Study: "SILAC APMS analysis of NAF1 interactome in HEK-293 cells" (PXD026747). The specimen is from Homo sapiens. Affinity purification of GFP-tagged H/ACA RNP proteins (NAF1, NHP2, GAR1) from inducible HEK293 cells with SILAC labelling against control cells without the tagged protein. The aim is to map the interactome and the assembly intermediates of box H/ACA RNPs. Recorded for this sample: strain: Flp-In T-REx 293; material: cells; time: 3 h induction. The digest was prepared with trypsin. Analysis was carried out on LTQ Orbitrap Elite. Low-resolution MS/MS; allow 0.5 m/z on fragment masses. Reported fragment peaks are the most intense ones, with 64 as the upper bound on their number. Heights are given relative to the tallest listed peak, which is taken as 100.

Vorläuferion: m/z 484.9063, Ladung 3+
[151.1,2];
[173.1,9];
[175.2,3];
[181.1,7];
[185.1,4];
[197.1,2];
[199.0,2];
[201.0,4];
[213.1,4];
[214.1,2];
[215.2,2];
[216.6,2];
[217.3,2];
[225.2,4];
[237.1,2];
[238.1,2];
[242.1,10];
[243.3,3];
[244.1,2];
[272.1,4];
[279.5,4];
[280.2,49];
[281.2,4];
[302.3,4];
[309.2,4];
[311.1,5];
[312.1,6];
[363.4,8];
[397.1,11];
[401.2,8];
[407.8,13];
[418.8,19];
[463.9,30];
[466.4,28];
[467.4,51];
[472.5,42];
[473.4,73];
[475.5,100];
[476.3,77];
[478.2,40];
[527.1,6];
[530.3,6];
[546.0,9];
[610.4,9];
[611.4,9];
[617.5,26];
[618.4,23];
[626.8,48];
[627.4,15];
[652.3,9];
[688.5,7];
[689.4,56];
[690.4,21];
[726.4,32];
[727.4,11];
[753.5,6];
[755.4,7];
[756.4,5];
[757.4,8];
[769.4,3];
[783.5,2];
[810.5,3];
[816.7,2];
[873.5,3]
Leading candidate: SIR(+6.02)PDNM(+15.99)SEYSK(+4.03) 0.99
Mass error: +0.7 ppm
Backbone bonds with an ion: 8 of 11
Matched peaks:
y1 151.1
y2 238.1
y3 401.2
y4 530.3
y5 617.5
y5^2 309.2
y9^2 546.0
y10^2 626.8
b3 363.4
b6 689.4
b7^2 418.8
b11^2 652.3
a2 173.1
b6 13C 690.4